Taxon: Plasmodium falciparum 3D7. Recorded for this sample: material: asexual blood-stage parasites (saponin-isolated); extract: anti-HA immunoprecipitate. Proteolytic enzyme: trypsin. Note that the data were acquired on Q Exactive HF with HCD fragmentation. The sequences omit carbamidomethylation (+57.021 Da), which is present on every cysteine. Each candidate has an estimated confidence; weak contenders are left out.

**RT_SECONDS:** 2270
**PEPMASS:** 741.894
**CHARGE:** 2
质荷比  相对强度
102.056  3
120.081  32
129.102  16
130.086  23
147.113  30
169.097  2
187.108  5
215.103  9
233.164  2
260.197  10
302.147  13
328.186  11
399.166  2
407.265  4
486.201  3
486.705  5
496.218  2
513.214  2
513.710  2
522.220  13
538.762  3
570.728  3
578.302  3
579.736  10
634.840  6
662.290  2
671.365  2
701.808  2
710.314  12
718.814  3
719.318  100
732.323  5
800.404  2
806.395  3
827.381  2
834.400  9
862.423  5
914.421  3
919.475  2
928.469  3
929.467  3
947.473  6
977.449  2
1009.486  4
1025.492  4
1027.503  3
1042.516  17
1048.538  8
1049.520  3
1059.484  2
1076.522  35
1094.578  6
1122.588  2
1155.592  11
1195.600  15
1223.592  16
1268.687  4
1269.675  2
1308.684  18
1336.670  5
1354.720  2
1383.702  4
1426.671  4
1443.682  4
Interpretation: VDLLNQEIEFLK + a sodium ion in place of a proton (+21.982 Da) (site open), probability 90%
Organism: Homo sapiens
Observed mass: 1481.773 Da
Fragment annotation: 147.11: y1 | 260.20: y2 | 407.27: y3 | 671.37: y5 | 800.40: y6 | 928.47: y7 | 1042.52: y8 | 1155.59: y9 | 578.30: y9 2+ | 1268.69: y10 | 634.84: y10 2+ | 1383.70: y11 | 215.10: b2 | 328.19: b3 | 1076.52: b9 | 1223.59: b10 | 1336.67: b11 | 129.10: y1-H2O | 130.09: y1-NH3 | 1025.49: y8-NH3 | 1059.48: b9-NH3 | 187.11: a2 | 1195.60: a10 | 1308.68: a11 | 102.06: imm. E | 120.08: imm. F | 929.47: y7 13C